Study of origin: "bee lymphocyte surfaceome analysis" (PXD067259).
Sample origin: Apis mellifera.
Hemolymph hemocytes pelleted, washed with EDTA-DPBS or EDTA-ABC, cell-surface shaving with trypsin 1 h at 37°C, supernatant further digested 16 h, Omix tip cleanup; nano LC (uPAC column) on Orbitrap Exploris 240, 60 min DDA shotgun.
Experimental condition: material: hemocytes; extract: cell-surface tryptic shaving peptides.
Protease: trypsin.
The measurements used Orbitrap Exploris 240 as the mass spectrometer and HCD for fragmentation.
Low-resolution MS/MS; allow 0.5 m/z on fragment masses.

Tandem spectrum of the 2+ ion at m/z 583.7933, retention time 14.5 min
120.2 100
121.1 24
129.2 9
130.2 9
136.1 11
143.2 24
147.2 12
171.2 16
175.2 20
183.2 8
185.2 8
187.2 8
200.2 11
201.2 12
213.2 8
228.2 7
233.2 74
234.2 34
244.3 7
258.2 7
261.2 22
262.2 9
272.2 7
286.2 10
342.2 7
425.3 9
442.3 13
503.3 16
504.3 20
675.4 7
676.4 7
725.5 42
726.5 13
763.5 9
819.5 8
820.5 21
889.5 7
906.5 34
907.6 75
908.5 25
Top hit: FLSGSGDNTLR - firm
Molecular formula: C49H79N15O18; Theoretical neutral mass: 1165.5728 Da; Intensity explained: 25%; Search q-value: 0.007; Protein: Eukaryotic translation initiation factor 3 subunit I (409258, A0A7M7R5N5); Protein positions: 67-77; Protein's organism: Apis mellifera; Measured neutral mass: 1165.572 Da; Order not shown by the fragments: F1-L2, G4-S5, G6-D7, N8-L10
Fragment ions:
  175.2 y1
  503.3 y4
  675.4 y6
  819.5 y8
  906.5 y9
  261.2 b2
  889.5 y9-NH3
  244.3 b2-NH3
  233.2 a2